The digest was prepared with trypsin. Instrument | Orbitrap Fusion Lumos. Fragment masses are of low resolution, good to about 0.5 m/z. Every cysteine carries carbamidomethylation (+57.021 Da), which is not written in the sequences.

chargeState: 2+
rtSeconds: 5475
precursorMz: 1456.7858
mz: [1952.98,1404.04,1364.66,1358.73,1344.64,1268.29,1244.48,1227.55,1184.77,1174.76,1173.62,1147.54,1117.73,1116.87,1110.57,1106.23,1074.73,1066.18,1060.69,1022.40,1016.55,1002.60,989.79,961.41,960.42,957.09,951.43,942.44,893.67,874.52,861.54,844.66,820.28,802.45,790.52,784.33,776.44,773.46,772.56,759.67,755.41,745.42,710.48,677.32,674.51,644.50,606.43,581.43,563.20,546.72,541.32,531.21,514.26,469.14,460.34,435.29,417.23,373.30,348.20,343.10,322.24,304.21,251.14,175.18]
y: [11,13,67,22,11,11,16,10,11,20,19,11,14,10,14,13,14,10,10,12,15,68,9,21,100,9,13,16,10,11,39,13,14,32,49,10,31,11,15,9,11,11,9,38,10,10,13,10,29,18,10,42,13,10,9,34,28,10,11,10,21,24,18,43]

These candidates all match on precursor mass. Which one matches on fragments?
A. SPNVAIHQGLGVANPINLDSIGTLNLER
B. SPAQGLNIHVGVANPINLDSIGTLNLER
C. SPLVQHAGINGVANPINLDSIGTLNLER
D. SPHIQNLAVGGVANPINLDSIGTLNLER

Option D: SPHIQNLAVGGVANPINLDSIGTLNLER. Matched b and y ions stand at 16 for A, 16 for B, 16 for C and 23 for D.

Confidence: secure
Marked peaks:
175.18 y1
304.21 y2
322.24 b3
417.23 y3 or b4-H2O
435.29 b4
514.26 y4-NH3
531.21 y4
563.20 b5
644.50 y5
677.32 b6
745.42 y6
772.56 b7-H2O
790.52 b7
802.45 y7
861.54 b8
942.44 b9-H2O
960.42 b9
961.41 b9 M+1
1002.60 y9
1074.73 b11
1117.73 y10
1173.62 b12
1227.55 b13-NH3
1244.48 b13
1344.64 y12
1358.73 b14
1364.66 y26^2
1952.98 y19